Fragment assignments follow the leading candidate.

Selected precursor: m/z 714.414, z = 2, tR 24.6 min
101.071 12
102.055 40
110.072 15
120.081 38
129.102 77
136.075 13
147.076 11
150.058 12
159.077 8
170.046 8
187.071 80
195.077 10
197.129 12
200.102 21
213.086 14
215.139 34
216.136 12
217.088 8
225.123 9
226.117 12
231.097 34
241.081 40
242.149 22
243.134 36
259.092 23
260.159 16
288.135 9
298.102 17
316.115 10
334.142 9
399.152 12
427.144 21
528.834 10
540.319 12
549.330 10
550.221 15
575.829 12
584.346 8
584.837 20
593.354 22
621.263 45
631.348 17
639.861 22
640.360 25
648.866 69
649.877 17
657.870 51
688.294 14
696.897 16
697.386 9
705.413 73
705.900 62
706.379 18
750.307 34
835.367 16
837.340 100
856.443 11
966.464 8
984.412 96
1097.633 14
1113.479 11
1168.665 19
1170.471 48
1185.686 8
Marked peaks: [(260.16, "y2 +QI"), (528.83, "y9^2"), (1185.69, "y10 +E"), (593.35, "y10^2"), (243.13, "b2 +EL"), (856.44, "b7"), (1097.63, "b9 +KL"), (549.33, "b9^2"), (1168.67, "b10 +A"), (584.84, "b10^2"), (648.87, "b11^2 +Q"), (242.15, "y2-H2O"), (584.35, "y10-H2O^2"), (225.12, "b2-H2O"), (540.32, "b9-H2O^2"), (575.83, "b10-H2O^2"), (639.86, "b11-H2O^2"), (640.36, "b11-NH3^2"), (102.06, "a1"), (215.14, "a2"), (705.41, "precursor-H2O^2"), (705.90, "precursor-NH3^2"), (101.07, "immonium Q")]
Plausible peptides: {"ELEEARKKLAQI": "95%"}
Theoretical neutral mass: 1426.8144 Da | Share of listed intensity explained: 35% | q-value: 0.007 | Precursor neutral mass: 1426.813 Da | Residues whose order the peaks leave open: E1-L2, E4-K7, K8-L9
Probably co-isolated: EEGEFSEAREDM, charge 2, m/z 714.78; its peaks: y1 150.06, b2 259.09, b3 316.12, y5 621.26, y6 750.31, y7 837.34, y8 984.41, y10 1170.47

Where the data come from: The biological material was derived from Homo sapiens. Experimental condition: material: blood serum; clinical group: healthy; extract: endogenous peptides (below 10 kDa ultrafiltrate, C18 desalted). The peptides were measured without protease digestion. Instrument | Q Exactive HF.